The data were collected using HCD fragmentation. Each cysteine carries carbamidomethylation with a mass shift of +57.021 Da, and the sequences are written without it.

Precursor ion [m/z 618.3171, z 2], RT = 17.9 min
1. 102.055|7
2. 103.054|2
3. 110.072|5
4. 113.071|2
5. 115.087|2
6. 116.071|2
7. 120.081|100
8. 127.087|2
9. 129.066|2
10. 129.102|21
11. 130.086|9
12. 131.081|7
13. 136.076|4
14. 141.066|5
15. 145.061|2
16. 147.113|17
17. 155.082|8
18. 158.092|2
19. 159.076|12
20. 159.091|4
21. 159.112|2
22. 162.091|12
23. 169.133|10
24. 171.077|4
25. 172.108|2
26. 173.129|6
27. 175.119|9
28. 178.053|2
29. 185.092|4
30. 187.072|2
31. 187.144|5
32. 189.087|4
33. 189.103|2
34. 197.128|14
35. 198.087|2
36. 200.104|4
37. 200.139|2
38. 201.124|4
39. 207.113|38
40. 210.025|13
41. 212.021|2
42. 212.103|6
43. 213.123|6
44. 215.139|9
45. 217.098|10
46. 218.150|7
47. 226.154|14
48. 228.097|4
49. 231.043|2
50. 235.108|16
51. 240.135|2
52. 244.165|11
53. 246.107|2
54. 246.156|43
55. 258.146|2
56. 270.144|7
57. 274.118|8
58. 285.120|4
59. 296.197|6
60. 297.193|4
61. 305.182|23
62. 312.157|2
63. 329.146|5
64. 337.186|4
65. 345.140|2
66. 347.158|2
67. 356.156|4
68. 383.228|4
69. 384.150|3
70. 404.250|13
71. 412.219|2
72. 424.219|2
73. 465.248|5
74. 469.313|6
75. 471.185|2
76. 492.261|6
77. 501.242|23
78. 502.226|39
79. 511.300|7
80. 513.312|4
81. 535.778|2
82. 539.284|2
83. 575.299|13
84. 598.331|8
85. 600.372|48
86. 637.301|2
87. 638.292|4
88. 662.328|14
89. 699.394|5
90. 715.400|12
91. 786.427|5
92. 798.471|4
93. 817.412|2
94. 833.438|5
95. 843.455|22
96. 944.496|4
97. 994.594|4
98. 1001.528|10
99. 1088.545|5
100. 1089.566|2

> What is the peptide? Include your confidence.
FSGTGADPVVSAK
ID confidence: confident

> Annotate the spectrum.
147.113 -> y1, 218.150 -> y2, 305.182 -> y3, 404.250 -> y4, 600.372 -> y6, 715.400 -> y7, 843.455 -> y9, 944.496 -> y10, 1001.528 -> y11, 235.108 -> b2, 129.102 -> y1-H2O, 130.086 -> y1-NH3, 200.139 -> y2-H2O, 201.124 -> y2-NH3, 492.261 -> y11-H2O 2+, 535.778 -> y12-H2O 2+, 217.098 -> b2-H2O, 274.118 -> b3-H2O, 207.113 -> a2, 129.066 -> int(GA), 131.081 -> int(GT-CO), 141.066 -> int(GT-H2O), 145.061 -> int(SG), 159.076 -> int(GT), 169.133 -> int(PV-CO), 187.072 -> int(AD), 197.128 -> int(PV), 228.097 -> int(SGT-H2O), 240.135 -> int(VSA-H2O), 246.107 -> int(SGT), 258.146 -> int(VSA), 296.197 -> int(PVV), 312.157 -> int(DPV), 345.140 -> int(TGAD), 383.228 -> int(PVVS), 120.081 -> imm. F

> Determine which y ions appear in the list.
y1, y2, y3, y4, y6, y7, y9, y10 and y11.

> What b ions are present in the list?
b2.

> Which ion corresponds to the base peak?
Assignment for m/z 120.081: imm. F, i.e. the immonium ion of phenylalanine.